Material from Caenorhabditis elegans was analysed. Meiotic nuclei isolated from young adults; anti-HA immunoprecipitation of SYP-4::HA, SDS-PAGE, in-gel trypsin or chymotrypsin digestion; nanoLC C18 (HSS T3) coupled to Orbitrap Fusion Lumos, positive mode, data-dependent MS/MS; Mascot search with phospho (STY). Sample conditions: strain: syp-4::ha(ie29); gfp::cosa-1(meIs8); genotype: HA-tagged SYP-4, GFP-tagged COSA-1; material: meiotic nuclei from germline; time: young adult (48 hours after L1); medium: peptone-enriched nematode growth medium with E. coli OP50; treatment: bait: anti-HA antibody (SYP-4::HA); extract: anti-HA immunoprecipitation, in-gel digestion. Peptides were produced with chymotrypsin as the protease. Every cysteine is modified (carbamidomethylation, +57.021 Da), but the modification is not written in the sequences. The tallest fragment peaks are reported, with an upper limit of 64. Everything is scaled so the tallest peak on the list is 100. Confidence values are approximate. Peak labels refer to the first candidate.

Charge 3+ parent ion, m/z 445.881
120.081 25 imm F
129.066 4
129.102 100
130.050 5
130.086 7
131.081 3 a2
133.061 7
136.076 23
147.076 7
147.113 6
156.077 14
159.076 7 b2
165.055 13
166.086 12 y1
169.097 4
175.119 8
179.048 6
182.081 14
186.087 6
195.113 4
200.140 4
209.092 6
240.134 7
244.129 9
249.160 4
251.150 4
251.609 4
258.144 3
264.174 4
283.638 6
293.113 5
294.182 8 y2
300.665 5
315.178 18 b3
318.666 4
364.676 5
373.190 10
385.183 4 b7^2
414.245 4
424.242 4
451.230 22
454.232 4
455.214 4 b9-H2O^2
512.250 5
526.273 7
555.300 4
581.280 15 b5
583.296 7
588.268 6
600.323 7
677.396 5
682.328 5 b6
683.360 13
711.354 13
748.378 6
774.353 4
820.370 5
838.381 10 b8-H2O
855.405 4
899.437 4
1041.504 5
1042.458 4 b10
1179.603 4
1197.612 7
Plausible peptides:
* TGRHETSSADKF (prob. 99%)
Modifications: none | Cleavages seen: 7 of 11 | Species: Caenorhabditis elegans | Precursor neutral mass: 1334.621 Da